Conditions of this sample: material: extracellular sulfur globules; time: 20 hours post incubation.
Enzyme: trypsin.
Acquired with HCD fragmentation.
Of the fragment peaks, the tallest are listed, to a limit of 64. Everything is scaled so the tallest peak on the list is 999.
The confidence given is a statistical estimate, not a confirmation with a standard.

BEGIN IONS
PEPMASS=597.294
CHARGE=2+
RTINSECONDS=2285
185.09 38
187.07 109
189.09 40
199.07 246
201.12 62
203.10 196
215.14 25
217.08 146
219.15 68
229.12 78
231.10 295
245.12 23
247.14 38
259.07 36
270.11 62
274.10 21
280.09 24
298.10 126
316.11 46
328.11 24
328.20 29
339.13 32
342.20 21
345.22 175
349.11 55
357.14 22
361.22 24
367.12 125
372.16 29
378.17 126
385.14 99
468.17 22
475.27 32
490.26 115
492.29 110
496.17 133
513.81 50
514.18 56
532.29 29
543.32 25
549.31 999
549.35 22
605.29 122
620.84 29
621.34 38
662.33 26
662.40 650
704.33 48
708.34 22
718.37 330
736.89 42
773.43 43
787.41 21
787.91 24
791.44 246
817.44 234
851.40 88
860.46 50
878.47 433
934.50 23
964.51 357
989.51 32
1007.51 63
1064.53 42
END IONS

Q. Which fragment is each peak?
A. 187.07 b2+ | 189.09 internal ES-CO | 199.07 internal ES-H2O | 217.08 internal ES | 274.10 internal GES | 298.10 b3-H2O+ | 316.11 b3+ | 328.20 y3-NH3+ | 345.22 y3+ | 385.14 b4-H2O+ | 475.27 y4-NH3+ | 492.29 y4+ | 514.18 b5-H2O+ | 532.29 y5-NH3+ | 549.31 y5+ | 662.40 y6+ | 773.43 y7-H2O+ | 791.44 y7+ | 860.46 y8-H2O+ | 878.47 y8+ | 989.51 y9-H2O+ | 1007.51 y9+ | 1064.53 y10+

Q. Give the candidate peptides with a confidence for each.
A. EGESEIGFGIR
Estimated probability: 99%
Also possible: none close
Likely co-fragmented peptide: TEFVIDEVSR, 2+, precursor 597.80. Ions: 231.10 b2+ | 361.22 y3+ | 378.17 b3+ | 490.26 y4+ | 605.29 y5+ | 718.37 y6+ | 817.44 y7+ | 964.51 y8+